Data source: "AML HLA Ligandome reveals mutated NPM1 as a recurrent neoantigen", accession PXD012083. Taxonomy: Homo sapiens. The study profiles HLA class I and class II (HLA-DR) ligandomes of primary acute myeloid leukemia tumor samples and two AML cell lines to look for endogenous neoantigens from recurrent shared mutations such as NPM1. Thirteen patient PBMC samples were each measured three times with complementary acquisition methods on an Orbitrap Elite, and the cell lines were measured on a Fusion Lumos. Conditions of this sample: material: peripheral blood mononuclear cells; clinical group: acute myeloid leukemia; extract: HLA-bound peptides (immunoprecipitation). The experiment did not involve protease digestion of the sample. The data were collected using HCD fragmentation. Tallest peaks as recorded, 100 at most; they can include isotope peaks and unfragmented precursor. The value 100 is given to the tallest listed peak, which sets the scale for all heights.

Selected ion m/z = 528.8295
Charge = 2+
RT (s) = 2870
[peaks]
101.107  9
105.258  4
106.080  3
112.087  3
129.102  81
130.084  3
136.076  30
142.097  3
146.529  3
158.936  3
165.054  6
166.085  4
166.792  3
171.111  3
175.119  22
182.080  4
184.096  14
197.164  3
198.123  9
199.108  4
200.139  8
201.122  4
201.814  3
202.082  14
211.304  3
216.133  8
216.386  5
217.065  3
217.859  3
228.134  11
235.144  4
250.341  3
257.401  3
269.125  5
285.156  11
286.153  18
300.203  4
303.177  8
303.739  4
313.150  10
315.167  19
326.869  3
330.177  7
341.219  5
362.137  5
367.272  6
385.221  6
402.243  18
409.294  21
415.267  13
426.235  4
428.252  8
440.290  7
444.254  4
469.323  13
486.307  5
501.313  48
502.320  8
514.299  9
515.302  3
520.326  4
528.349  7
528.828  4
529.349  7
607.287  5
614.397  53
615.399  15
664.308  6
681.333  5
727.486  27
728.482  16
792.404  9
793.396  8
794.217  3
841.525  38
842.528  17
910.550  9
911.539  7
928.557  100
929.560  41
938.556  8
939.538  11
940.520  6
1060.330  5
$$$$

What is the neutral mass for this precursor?
First m/z − 1.00728, then × 2: 1055.644 Da.

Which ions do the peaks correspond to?
a_1 101.107
imm R-NH3 112.087
y_1 175.119
b_2-H2O 198.123
b_2-NH3 199.108
internal NL-CO 200.139
internal SN 202.082
b_2 216.133
internal NL 228.134
y_2-NH3 286.153
y_2 303.177
b_3-NH3 313.150
internal SNL 315.167
b_3 330.177
internal NLI 341.219
y_3-NH3 385.221
y_3 402.243
b_4-NH3 426.235
internal SNLI 428.252
y_4 501.313
y_4 13C 502.320
precursor++ 528.828
y_5 614.397
y_5 13C 615.399
y_6 727.486
y_7 841.525
y_7 13C 842.528
y_8-H2O 910.550
y_8 928.557
y_8 13C 929.560

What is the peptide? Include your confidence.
{"KSNLIVVQR": "99%"}